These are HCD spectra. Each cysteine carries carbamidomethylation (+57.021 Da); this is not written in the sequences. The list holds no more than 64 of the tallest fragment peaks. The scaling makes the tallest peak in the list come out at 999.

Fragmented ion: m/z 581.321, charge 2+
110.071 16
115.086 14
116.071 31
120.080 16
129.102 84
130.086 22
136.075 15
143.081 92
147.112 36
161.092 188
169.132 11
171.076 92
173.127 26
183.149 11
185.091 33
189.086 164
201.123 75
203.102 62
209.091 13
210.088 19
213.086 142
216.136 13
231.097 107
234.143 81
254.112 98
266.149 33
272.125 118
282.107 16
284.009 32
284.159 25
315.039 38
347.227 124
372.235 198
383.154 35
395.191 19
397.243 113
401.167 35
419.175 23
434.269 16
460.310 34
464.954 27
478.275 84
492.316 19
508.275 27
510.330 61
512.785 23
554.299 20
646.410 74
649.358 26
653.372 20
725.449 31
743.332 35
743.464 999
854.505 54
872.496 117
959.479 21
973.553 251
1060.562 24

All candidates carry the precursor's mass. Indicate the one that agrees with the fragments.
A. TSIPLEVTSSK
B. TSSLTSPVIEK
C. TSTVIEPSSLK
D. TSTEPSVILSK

D = TSTEPSVILSK. The b and y ions that match come to 4 for A, 3 for B, 6 for C and 11 for D.

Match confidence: very strong, 99%
Peak identities: 129.102 -> y1-18, 130.086 -> y1-17, 147.112 -> y1, 161.092 -> a2, 171.076 -> b2-18, 173.127 -> internal LS-28, 185.091 -> internal PS, 189.086 -> b2, 201.123 -> internal LS, 203.102 -> internal TE-28, 213.086 -> internal TE-18, 216.136 -> y2-18, 231.097 -> internal TE, 234.143 -> y2, 266.149 -> internal PSV-18, 272.125 -> b3-18, 284.159 -> internal PSV, 347.227 -> y3, 372.235 -> y7^2+, 397.243 -> internal PSVI, 401.167 -> b4-18, 419.175 -> b4, 460.310 -> y4, 478.275 -> y9-18^2+, 510.330 -> internal PSVIL, 646.410 -> y6, 725.449 -> y7-18, 743.464 -> y7, 872.496 -> y8, 973.553 -> y9